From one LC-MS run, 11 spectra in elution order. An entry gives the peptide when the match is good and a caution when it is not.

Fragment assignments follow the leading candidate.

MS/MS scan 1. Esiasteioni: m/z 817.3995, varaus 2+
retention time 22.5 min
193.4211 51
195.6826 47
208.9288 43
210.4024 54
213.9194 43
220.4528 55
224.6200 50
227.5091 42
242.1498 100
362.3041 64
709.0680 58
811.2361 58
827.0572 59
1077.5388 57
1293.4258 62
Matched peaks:
1077.54: y_10+
242.15: b_2+
Match: IQEGEGSEDEKTIAK
Probability correct: 60%
Next best: anything else, 40%

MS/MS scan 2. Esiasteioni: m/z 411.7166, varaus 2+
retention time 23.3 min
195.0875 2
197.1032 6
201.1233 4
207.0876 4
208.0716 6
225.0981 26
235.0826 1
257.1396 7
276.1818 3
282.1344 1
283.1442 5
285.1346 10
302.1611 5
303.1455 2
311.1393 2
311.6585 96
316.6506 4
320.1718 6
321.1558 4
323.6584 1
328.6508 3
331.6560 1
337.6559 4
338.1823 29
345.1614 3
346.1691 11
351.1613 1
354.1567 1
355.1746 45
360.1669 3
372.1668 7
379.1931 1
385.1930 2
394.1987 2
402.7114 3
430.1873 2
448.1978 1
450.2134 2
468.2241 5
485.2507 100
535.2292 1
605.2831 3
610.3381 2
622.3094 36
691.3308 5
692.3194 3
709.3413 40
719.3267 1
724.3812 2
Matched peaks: none made
Match: no peptide assigned

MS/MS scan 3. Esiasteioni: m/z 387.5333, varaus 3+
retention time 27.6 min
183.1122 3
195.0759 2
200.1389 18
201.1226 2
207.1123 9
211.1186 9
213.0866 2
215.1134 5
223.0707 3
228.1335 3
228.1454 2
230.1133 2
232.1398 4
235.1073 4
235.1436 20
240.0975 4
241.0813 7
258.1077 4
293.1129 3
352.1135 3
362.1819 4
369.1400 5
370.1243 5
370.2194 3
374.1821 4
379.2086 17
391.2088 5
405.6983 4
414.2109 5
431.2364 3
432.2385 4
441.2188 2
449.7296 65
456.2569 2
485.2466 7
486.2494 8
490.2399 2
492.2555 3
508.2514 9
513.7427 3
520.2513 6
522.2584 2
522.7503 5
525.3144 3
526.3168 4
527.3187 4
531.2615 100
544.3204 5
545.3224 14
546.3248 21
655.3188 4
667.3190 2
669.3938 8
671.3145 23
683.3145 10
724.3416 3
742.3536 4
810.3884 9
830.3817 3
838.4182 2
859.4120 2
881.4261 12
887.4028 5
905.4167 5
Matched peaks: none made
Match: unknown

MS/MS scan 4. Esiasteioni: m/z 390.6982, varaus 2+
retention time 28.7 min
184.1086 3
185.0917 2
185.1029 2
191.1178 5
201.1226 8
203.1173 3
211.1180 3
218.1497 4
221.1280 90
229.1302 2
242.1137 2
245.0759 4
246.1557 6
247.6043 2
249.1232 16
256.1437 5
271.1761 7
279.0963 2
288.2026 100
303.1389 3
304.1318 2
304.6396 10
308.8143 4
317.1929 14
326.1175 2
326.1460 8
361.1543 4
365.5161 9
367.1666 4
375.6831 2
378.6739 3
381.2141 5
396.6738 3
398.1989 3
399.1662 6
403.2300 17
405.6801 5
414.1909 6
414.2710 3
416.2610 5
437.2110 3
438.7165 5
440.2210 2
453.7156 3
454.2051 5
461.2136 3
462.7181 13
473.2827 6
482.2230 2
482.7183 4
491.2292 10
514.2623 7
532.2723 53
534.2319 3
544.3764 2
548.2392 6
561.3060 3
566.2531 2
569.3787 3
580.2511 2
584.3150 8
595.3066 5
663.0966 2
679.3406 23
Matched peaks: none made
Match: unassigned

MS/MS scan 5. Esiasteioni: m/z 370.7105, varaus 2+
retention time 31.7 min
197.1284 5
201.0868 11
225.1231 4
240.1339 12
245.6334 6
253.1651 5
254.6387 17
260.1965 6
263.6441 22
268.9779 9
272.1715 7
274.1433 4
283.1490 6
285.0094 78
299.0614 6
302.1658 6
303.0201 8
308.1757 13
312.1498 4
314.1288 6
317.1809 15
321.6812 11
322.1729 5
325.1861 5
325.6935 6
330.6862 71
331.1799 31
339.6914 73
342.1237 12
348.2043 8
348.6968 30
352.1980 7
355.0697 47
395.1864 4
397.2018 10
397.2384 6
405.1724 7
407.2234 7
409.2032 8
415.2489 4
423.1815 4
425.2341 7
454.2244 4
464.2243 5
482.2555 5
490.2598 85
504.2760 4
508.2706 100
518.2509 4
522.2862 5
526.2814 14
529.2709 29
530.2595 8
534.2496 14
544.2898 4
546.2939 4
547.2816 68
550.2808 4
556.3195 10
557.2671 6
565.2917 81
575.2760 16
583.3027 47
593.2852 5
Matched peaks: none made
Match: unknown

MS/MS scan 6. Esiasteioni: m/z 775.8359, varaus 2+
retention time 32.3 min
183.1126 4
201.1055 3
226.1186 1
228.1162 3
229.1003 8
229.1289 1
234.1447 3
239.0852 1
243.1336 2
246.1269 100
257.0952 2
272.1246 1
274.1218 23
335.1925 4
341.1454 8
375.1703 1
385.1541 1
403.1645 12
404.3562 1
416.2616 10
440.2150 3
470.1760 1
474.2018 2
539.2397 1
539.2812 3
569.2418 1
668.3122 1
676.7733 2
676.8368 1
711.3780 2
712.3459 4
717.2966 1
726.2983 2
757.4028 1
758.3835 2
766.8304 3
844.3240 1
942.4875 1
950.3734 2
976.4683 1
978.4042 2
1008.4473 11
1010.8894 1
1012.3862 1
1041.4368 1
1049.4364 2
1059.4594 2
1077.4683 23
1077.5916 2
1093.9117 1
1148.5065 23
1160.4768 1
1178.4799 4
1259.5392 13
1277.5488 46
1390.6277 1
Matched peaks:
978.40: y_8+
1077.47: y_9+
539.24: y_9++
1148.51: y_10+
726.30: y_13++
403.16: b_4+
474.20: b_5+
1059.46: y_9-H2O+
717.30: y_13-H2O++
385.15: b_4-H2O+
375.17: a_4+
766.83: precursor-H2O++
Match: VMGDAVSDDELEDR
Probability correct: 70%
Next best: anything else, 30%

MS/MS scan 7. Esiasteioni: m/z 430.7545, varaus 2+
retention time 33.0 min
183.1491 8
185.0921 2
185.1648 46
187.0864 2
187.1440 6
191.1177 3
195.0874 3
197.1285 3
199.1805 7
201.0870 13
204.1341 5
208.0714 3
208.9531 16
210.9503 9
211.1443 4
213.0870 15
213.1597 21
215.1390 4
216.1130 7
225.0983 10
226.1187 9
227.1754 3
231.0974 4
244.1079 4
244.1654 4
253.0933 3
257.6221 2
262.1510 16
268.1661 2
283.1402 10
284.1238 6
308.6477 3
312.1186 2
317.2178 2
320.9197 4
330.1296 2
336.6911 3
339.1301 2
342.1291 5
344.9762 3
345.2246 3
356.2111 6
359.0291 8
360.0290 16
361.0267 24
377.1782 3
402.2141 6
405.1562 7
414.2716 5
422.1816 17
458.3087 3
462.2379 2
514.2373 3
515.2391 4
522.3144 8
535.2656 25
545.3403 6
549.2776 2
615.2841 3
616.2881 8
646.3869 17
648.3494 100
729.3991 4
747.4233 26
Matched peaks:
262.15: y_2+
422.18: y_3+
535.27: y_4+
648.35: y_5+
747.42: y_6+
213.16: b_2+
405.16: y_3-NH3+
185.16: a_2+
199.18: int LI-CO
227.18: int LI
Match: IVLIC[Carbamidomethyl]SR
Probability correct: 90%
Molecular formula: C37H69N11O10S | Error: -0.6 ppm | Cleavages seen: 5 of 6

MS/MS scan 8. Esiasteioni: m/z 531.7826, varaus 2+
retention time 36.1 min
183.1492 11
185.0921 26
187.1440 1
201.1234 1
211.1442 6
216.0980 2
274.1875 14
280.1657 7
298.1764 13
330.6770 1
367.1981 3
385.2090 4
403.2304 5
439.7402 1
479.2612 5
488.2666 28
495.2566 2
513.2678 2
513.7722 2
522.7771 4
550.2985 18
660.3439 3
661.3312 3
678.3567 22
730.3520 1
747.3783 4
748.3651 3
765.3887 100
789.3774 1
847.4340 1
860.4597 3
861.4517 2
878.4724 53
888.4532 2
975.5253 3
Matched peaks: none made
Match: no reliable match

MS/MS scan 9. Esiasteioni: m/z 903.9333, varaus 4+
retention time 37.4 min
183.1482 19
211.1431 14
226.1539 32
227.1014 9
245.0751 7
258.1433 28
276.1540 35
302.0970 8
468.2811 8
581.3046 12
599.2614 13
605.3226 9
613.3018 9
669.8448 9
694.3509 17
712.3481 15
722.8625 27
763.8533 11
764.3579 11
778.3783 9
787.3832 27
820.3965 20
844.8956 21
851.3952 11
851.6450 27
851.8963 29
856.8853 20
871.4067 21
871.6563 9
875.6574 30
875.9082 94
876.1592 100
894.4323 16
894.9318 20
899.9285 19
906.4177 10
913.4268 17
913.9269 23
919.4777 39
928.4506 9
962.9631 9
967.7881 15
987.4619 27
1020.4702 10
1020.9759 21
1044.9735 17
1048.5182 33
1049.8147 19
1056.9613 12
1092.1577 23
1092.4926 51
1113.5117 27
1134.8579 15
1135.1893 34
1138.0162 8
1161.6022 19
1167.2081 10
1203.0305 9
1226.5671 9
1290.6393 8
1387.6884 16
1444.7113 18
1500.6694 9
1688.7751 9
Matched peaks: none made
Match: none found

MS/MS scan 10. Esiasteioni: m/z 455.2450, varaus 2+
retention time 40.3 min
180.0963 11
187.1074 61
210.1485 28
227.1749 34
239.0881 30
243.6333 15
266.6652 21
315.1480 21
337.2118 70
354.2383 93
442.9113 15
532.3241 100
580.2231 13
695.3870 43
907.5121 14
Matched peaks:
532.32: y_4+
266.67: y_4++
695.39: y_5+
187.11: a_2+
Match: DVYFPLR
Probability correct: 55%
Next best: anything else, 45%

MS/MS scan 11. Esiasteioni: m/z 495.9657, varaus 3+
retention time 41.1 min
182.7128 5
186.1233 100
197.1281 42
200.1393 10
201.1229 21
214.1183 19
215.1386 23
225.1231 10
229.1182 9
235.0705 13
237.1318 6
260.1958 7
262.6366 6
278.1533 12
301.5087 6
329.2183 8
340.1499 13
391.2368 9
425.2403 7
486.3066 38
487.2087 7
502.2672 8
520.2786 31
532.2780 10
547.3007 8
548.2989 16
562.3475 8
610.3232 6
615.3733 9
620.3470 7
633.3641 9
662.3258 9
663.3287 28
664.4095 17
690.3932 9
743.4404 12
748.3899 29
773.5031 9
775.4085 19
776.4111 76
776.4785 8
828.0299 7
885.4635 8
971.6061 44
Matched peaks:
773.50: y_6+
971.61: y_8+
486.31: y_8++
664.41: y_12++
562.35: y_10-H2O++
743.44: precursor++
Match: SAVSGIPTKLMLIR
Probability correct: 60%
Next best: anything else, 40%
Probable co-eluting peptide: ELDIELMK, 2+, precursor 495.76. Ions: y_2+ 278.15, y_3+ 391.24, y_4+ 520.28, y_5+ 633.36, y_6+ 748.39

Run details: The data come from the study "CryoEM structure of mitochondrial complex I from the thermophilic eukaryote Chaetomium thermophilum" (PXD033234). The sample under study is from Thermochaetoides thermophila. Recorded for this sample: material: purified mitochondrial complex I. Cleavage enzyme: trypsin. The spectra come from Orbitrap Fusion Lumos, and fragmentation was by HCD.